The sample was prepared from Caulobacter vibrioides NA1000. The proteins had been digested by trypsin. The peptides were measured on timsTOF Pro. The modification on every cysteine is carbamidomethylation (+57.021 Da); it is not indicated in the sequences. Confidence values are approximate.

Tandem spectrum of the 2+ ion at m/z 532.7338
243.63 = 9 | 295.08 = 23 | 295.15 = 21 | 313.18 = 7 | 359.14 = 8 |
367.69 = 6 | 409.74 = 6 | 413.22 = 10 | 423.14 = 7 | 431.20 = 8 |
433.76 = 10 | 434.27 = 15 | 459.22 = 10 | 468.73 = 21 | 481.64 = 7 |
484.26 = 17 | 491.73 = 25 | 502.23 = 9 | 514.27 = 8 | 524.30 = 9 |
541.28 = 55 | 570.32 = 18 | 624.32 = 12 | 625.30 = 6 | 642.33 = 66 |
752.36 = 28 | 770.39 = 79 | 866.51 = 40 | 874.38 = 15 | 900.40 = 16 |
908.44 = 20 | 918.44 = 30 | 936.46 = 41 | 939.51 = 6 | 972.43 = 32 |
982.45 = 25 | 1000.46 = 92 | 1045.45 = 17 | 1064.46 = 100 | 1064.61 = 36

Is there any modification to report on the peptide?
Yes. Modification list: oxidation on M1 and oxidation on M2.

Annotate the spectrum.
- 295.08: b2
- 295.15: y2-17
- 359.14: b3-64
- 413.22: y3
- 423.14: b3
- 459.22: y8^2+
- 484.26: y4
- 541.28: y5
- 624.32: y6-18
- 625.30: y6-17
- 642.33: y6
- 770.39: y7
- 900.40: y8-17
- 1064.46: precursor

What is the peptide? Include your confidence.
1. M[Oxidation]M[Oxidation]QTGATHR - very strong, 99%

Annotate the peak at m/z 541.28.
The identity of the m/z 541.28 peak is y5: the last 5 residues (GATHR), charge 1+.